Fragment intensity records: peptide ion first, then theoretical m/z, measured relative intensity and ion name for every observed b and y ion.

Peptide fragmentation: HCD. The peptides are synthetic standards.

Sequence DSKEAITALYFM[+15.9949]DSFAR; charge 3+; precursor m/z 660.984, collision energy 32
175.119[21.3] [y1] 203.066[1.7] [b2] 246.156[14.5] [y2] 331.161[2.1] [b3] 371.663[6.8] [y6^2]
373.190[9.2] [b7^2] 393.224[13.0] [y3] 408.709[15.4] [b8^2] 445.197[39.6] [y7^2] 460.204[5.9] [b4]
465.251[2.7] [b9^2] 480.257[48.2] [y4] 526.729[15.6] [y8^2] 531.241[18.4] [b5] 595.283[75.5] [y5]
644.325[30.6] [b6] 742.319[82.7] [y6] 745.373[19.0] [b7] 816.410[84.9] [b8] 889.387[100.0] [y7]
929.494[51.7] [b9] 1052.451[58.3] [y8] 1092.557[15.9] [b10] 1165.535[9.3] [y9]

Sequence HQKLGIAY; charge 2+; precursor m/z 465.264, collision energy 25
182.081[70.9] [y1] 253.118[88.2] [y2] 266.125[39.8] [b2] 339.208[40.8] [b6^2] 374.727[100.0] [b7^2]
394.220[6.1] [b3] 507.304[12.9] [b4] 536.308[5.8] [y5] 564.325[15.5] [b5] 664.403[54.0] [y6]
677.409[77.4] [b6] 748.446[35.3] [b7] 792.461[79.1] [y7]

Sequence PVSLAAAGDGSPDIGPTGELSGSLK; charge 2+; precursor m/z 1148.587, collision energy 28
147.113[2.0] [y1] 197.128[6.3] [b2] 260.197[3.2] [y2] 284.160[16.2] [b3] 347.229[3.0] [y3]
397.245[14.2] [b4] 404.250[9.3] [y4] 468.282[25.6] [b5] 491.282[13.9] [y5] 539.319[28.1] [b6]
604.366[8.9] [y6] 610.356[18.2] [b7] 667.377[4.7] [b8] 685.862[1.2] [y14^2] 782.404[15.9] [b9]
790.430[6.3] [y8] 839.426[4.6] [b10] 926.458[20.6] [b11] 950.468[2.7] [y21^2] 988.531[13.0] [y10]
1045.552[46.8] [y11] 1050.526[100.0] [y23^2] 1138.537[6.1] [b13] 1251.622[11.3] [b14] 1308.643[2.9] [b15]
1370.716[54.2] [y14] 1457.748[7.8] [y15] 1514.770[23.4] [y16] 1629.797[8.5] [y17] 1686.818[28.6] [y18]
1757.855[14.9] [y19] 1828.892[11.8] [y20] 1899.929[5.5] [y21]

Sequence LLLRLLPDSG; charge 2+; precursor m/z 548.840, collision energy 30
163.071[26.2] [y2] 227.175[10.4] [b2] 361.768[5.3] [b6^2] 375.151[52.1] [y4] 496.361[8.8] [b4]
609.445[12.1] [b5] 722.529[100.0] [b6] 870.504[18.1] [y8] 934.608[36.1] [b8]

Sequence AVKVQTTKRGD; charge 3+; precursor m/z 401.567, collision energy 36
134.045[28.7] [y1] 347.167[32.8] [y3] 452.746[25.8] [y8^2] 475.262[30.1] [y4] 516.793[39.7] [y9^2]
576.310[36.4] [y5] 677.358[81.8] [y6] 805.416[100.0] [y7] 904.485[68.5] [y8]

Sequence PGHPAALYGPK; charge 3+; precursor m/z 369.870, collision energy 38
147.113[69.0] [y1] 155.081[76.2] [b2] 230.619[16.5] [b5^2] 244.166[90.4] [y2] 292.140[100.0] [b3]
301.187[92.3] [y3] 389.193[15.2] [b4] 464.250[43.4] [y4] 531.267[18.4] [b6] 577.334[16.8] [y5]
648.372[30.2] [y6] 719.409[18.7] [y7]

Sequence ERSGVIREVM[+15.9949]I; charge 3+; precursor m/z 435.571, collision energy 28
132.102[11.9] [y1] 265.140[0.4] [b5^2] 279.137[1.8] [y2] 286.151[1.0] [b2] 373.183[0.3] [b3]
399.733[3.5] [b7^2] 430.204[3.6] [b4] 464.254[44.5] [b8^2] 513.788[100.0] [b9^2] 529.273[5.1] [b5]
587.306[63.8] [b10^2] 642.357[1.2] [b6] 663.349[1.2] [y5] 776.433[0.9] [y6]

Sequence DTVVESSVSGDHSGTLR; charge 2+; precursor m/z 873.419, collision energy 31
175.119[14.5] [y1] 217.082[24.0] [b2] 288.203[6.6] [y2] 316.150[75.0] [b3] 389.251[4.8] [y3]
415.219[37.5] [b4] 446.272[7.0] [y4] 533.304[18.6] [y5] 544.261[19.4] [b5] 601.792[14.1] [y12^2]
631.293[5.8] [b6] 666.313[26.1] [y13^2] 670.363[40.1] [y6] 715.847[41.3] [y14^2] 765.381[18.6] [y15^2]
785.390[7.0] [y7] 815.905[7.6] [y16^2] 842.411[37.5] [y8] 929.444[100.0] [y9] 1028.512[37.3] [y10]
1115.544[44.0] [y11] 1202.576[83.0] [y12] 1331.619[77.2] [y13] 1430.687[26.8] [y14]

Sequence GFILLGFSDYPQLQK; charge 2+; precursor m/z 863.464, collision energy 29
147.113[24.2] [y1] 205.097[12.6] [b2] 275.171[10.0] [y2] 318.181[100.0] [b3] 431.265[50.2] [b4]
544.349[12.4] [b5] 601.371[12.2] [b6] 613.367[60.0] [y5] 776.430[17.6] [y6] 891.457[17.5] [y7]
978.489[52.4] [y8] 1125.557[23.8] [y9] 1182.579[98.4] [y10] 1295.663[46.2] [y11]

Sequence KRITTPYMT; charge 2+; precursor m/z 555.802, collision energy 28
120.066[39.8] [y1] 251.106[42.5] [y2] 349.221[7.6] [b6^2] 430.753[56.1] [b7^2] 496.273[100.0] [b8^2]
511.222[14.4] [y4] 600.383[18.2] [b5] 860.499[71.0] [b7] 982.503[3.2] [y8] 991.539[14.3] [b8]

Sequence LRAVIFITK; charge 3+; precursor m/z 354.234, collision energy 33
147.113[56.9] [y1] 248.160[77.1] [y2] 254.660[2.9] [y4^2] 270.192[22.5] [b2] 341.230[40.5] [b3]
361.245[27.0] [y3] 440.298[100.0] [b4] 508.313[24.9] [y4] 553.382[32.5] [b5] 621.397[2.8] [y5]
700.450[4.5] [b6]

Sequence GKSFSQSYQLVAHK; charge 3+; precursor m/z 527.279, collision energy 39
137.081[14.6] [b3^2] 147.113[39.8] [y1] 186.124[54.3] [b2] 273.156[10.2] [b3] 284.172[100.0] [y2]
355.209[96.1] [y3] 361.677[3.7] [b7^2] 420.224[16.3] [b4] 454.277[66.7] [y4] 507.256[10.2] [b5]
567.361[75.2] [y5] 635.315[15.1] [b6] 695.420[30.7] [y6] 722.347[21.4] [b7] 858.483[16.5] [y7]
885.410[8.8] [b8] 945.515[21.5] [y8] 1013.469[3.0] [b9] 1160.606[6.3] [y10]